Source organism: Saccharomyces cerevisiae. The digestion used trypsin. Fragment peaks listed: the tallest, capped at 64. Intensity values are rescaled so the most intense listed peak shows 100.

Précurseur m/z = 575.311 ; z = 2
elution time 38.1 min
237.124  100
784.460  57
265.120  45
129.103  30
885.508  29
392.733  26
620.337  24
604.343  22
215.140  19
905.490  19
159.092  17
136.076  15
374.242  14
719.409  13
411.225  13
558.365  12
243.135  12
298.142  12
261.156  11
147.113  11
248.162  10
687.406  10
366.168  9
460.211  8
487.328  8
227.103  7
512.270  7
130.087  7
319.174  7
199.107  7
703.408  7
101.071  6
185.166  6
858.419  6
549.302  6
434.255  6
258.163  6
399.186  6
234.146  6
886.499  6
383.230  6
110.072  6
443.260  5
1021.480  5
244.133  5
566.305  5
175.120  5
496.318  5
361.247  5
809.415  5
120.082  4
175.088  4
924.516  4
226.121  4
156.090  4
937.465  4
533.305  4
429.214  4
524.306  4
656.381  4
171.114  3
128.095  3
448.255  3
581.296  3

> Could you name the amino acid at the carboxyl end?
Lysine, i.e. K.

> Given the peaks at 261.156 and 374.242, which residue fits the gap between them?
Delta = 113.086; match: leucine or isoleucine (L/I) (residue mass 113.084).

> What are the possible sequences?
TYTPEAILNK [99%]

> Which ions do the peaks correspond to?
237.124 is a2; 784.460 is y7; 265.120 is b2; 129.103 is y1-H2O; 885.508 is y8; 392.733 is y7++; 136.076 is imm. Y; 374.242 is y3; 411.225 is internal-PEAI; 558.365 is y5; 298.142 is internal-PEA; 261.156 is y2; 147.113 is y1; 687.406 is y6; 366.168 is b3; 487.328 is y4; 227.103 is internal-PE; 130.087 is y1-NH3; 199.107 is internal-TP; 434.255 is y8-H2O++; 443.260 is y8++; 244.133 is y2-NH3; 566.305 is precursor-H2O++; 524.306 is internal-PEAIL; 171.114 is internal-TP-CO

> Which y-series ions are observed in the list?
y1, y2, y3, y4, y5, y6, y7 and y8.

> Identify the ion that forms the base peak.
For m/z 237.124, the assignment is a2: the first 2 residues (TY), charge 1+, minus CO.

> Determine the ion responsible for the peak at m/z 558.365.
It is y5 at m/z 558.365: the last 5 residues (AILNK), charge 1+.

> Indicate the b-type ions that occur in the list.
b2 and b3.